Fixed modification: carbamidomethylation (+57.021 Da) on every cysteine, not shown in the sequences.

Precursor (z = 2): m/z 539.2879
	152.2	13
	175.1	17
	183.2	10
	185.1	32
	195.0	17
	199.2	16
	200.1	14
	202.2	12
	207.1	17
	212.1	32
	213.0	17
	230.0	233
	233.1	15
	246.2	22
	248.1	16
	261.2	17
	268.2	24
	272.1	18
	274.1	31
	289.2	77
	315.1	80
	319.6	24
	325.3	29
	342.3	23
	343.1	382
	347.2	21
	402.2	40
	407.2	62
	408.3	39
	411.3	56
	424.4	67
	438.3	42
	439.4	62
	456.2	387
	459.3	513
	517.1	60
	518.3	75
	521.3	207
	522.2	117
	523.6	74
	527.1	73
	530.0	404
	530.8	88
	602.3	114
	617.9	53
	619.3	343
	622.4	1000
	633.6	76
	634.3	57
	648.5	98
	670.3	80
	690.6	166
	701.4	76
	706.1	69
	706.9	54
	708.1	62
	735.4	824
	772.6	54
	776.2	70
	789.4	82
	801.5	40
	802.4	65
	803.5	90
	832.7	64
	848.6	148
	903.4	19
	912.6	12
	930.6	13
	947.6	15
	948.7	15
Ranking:
- DNILYGINR	99%
Modifications: none
Theoretical neutral mass: 1076.5615 Da
Precursor mass error: -0.2 ppm
Intensity explained: 65%
Bonds covered: 7 of 8
Source protein: ABC transporter ATP-binding protein (NWMN_0613, A0A0H3KEV4)
Neutral mass: 1076.561 Da
Order taken from the database: D1-N2
Fragment assignments:
622.4: y5
735.4: y6
459.3: y4
530.0: precursor-H2O++
456.2: b4
343.1: b3
619.3: b5
230.0: b2
848.6: y7
602.3: b5-NH3
789.4: b7
315.1: a3
289.2: y2
438.3: b4-H2O
402.2: y3
212.1: b2-H2O
325.3: b3-H2O
903.4: b8
175.1: y1

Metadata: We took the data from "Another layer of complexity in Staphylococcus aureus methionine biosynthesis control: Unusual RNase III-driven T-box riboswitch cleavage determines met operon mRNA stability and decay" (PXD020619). Taxonomy: Staphylococcus aureus subsp. aureus str. Newman. Sample conditions: strain: Newman; material: cells; medium: chemically defined medium without methionine; treatment: methionine addition after methionine deprivation; dose: 10 mM methionine. Digestion: trypsin. Fragment tolerance: 0.5 m/z.